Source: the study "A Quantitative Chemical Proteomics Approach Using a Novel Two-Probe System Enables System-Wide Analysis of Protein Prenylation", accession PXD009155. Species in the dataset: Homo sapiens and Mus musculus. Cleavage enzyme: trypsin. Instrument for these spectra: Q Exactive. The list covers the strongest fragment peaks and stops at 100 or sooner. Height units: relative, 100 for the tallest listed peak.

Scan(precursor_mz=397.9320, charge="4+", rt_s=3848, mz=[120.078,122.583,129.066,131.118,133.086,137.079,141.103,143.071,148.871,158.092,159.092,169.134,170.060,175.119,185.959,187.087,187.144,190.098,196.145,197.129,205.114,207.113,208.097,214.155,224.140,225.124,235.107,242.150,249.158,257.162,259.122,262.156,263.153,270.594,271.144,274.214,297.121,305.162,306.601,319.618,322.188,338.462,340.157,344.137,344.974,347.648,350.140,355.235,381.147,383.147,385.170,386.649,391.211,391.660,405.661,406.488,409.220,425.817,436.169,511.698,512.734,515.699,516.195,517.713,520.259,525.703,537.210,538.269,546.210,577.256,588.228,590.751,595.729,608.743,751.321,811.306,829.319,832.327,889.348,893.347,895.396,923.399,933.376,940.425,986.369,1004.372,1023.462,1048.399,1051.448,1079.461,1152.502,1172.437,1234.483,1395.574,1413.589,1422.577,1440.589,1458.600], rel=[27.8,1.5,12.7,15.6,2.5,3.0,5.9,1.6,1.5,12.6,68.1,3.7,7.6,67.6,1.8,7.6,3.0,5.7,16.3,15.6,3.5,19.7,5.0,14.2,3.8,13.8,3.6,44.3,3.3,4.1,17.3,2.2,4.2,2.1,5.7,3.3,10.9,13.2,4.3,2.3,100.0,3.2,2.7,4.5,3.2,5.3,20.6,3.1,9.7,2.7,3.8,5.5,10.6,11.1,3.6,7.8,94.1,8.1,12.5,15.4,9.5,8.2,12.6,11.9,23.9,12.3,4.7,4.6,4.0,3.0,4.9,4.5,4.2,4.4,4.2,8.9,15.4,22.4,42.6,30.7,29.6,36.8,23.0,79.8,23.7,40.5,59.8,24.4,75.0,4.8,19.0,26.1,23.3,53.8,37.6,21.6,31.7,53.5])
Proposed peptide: none found
Neutral mass: 1587.699 Da